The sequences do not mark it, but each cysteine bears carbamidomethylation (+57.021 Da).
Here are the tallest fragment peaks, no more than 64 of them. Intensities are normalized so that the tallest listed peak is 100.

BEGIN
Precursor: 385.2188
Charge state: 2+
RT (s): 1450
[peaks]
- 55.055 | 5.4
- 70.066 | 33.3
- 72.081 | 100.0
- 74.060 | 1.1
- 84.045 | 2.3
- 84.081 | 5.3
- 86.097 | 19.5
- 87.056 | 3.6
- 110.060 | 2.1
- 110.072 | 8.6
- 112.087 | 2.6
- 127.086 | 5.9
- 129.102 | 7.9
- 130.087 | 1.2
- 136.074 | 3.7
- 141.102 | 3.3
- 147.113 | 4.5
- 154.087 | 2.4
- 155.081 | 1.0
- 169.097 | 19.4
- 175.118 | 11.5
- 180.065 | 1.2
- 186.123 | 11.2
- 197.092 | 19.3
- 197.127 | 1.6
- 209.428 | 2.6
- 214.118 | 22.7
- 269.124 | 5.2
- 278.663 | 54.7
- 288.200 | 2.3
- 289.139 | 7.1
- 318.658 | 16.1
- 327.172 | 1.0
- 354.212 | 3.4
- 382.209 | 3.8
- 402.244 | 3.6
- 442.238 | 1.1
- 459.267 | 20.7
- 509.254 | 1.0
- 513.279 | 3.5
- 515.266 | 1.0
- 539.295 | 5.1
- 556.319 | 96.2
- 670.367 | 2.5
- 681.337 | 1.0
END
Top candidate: VNPGNIR
Est. probability: 99%
Mods: none | Calculated mass: 768.4242 Da | Mass error: -1.5 ppm | Intensity explained: 80% | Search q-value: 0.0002 | Observed mass: 768.423 Da | Order not shown by the fragments: none
Peak annotations: y1 = 175.118; y2 = 288.200; y3 = 402.244; y4 = 459.267; y5 = 556.319; y5 2+ = 278.663; y6 = 670.367; b2 = 214.118; y4-NH3 = 442.238; y5-NH3 = 539.295; y6-NH3 2+ = 327.172; b2-NH3 = 197.092; a2 = 186.123; int PG-CO = 127.086; int PG = 155.081; int NPG = 269.124; int PGNI = 382.209; Imm-P = 70.066; Imm-V = 72.081; Imm-L/I = 86.097; Imm-N = 87.056; Imm-R-NH3 = 112.087

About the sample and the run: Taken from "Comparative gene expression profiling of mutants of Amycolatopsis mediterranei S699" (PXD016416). Taxonomy: Amycolatopsis mediterranei S699. The sample: material: cells. Proteins were subjected to digestion with trypsin. The data come from Q Exactive.